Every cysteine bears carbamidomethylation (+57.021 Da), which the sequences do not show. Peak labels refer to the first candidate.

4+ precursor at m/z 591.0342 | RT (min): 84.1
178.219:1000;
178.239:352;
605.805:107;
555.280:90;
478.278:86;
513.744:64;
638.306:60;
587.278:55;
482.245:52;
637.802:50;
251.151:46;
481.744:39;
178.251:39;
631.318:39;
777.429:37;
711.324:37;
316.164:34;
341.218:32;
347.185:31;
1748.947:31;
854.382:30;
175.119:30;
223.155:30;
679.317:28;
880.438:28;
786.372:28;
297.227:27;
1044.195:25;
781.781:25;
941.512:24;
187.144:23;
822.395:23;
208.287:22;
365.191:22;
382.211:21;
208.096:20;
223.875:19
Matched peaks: 605.81 y11-CH4SO^2, 555.28 y10-CH4SO^2, 478.28 b4, 513.74 y9^2, 638.31 y11^2 isotope, 587.28 y10^2, 637.80 y11^2, 251.15 b2, 481.74 y9-CH4SO^2, 777.43 b7, 711.32 y12^2, 347.19 b3-H2O, 175.12 y1, 223.16 a2, 679.32 y12-CH4SO^2, 365.19 b3
Peptide call: HLNLIADYM[Oxidation]TFSGGYRPM[Oxidation]SR, very likely
Modified residues: oxidation on M9 and oxidation on M18 | Chemical formula: C103H157N29O31S2 | Theoretical neutral mass: 2360.1042 Da | Matched intensity: 30% | Backbone bonds with an ion: 9 of 19 | Residues whose order the peaks leave open: H1-L2, I5-D7, S12-S19

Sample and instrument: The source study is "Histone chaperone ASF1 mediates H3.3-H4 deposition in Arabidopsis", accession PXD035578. The specimen is from Arabidopsis thaliana. Experimental condition: strain: Col-0; method: IP-MS, 140 min gradient, Orbitrap. Proteolytic enzyme: trypsin. Fragmentation was carried out by HCD.